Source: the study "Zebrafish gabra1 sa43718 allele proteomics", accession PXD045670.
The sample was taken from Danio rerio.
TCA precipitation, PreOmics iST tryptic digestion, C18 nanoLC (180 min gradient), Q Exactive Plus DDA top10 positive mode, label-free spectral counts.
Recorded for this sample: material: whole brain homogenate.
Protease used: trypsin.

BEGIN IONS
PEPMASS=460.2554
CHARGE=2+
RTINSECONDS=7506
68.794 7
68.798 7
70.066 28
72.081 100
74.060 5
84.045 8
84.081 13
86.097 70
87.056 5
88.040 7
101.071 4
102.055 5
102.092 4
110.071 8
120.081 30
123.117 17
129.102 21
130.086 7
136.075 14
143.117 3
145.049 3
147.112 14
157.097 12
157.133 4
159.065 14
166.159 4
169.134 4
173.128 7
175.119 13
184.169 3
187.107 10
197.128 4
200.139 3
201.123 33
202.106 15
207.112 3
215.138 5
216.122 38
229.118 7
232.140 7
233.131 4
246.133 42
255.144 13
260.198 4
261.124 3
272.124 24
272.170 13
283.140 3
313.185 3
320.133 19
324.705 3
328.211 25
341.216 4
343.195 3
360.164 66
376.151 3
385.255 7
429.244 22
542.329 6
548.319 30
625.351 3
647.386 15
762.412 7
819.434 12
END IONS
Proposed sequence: VGDVYIPR via the M+1 peak
How sure: highly likely
Monoisotopic mass: 917.4971 Da
Matched intensity: 43%
Neutral mass: 918.496 Da (M+1 peak)
Explained peaks: 175.119 -> y1, 272.170 -> y2, 385.255 -> y3, 548.319 -> y4, 647.386 -> y5, 762.412 -> y6, 819.434 -> y7, 157.097 -> b2, 272.124 -> b3, 255.144 -> y2-NH3, 129.102 -> a2, 70.066 -> P immonium, 72.081 -> V immonium, 86.097 -> L/I immonium, 88.040 -> D immonium, 136.075 -> Y immonium